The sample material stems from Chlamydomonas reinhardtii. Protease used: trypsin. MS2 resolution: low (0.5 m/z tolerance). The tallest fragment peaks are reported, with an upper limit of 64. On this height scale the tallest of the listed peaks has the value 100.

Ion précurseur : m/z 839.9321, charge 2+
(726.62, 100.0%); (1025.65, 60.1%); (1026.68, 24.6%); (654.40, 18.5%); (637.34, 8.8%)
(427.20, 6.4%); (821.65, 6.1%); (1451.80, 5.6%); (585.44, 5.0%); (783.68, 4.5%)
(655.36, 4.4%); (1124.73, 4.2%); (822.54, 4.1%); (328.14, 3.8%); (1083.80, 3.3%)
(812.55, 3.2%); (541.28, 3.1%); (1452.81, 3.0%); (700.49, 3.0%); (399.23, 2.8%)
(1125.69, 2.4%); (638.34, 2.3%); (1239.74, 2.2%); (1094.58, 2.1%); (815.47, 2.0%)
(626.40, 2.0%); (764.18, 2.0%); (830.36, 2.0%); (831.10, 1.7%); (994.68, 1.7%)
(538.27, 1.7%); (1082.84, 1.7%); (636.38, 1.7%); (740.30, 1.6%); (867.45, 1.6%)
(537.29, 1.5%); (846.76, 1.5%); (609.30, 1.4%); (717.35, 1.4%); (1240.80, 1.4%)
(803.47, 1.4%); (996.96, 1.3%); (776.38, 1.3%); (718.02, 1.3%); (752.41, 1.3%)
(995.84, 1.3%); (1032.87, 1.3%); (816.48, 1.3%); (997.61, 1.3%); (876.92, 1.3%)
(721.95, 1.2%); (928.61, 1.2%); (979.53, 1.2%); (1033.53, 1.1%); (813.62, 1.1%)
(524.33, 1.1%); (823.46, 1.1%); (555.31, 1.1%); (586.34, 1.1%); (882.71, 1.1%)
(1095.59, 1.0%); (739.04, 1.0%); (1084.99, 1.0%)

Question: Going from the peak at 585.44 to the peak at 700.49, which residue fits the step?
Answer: Between the peaks lies a gap of 115.05, matching aspartate (D), for which the residue mass is 115.03.

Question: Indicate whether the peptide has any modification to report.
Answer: No modification to report.

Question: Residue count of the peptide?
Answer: 15 amino acid residues.

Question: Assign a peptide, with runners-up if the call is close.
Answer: INPDDVPLDDPVLEK
Posterior probability: 99%
Also possible: -

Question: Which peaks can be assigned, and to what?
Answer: 726.62 = y13++, 1025.65 = y9+, 1026.68 = y9+ M+1, 654.40 = b6+, 637.34 = b6-NH3+, 1451.80 = y13+, 585.44 = y5+, 783.68 = y14++, 655.36 = b6+ M+1, 1124.73 = y10+, 1452.81 = y13+ M+1, 700.49 = y6+, 1125.69 = y10+ M+1, 638.34 = b6-NH3+ M+1, 1239.74 = y11+, 1094.58 = b10+, 815.47 = y7+, 626.40 = a6+, 1240.80 = y11+ M+1, 816.48 = y7+ M+1, 586.34 = y5+ M+1, 1095.59 = b10+ M+1

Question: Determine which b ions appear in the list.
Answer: b6 and b10.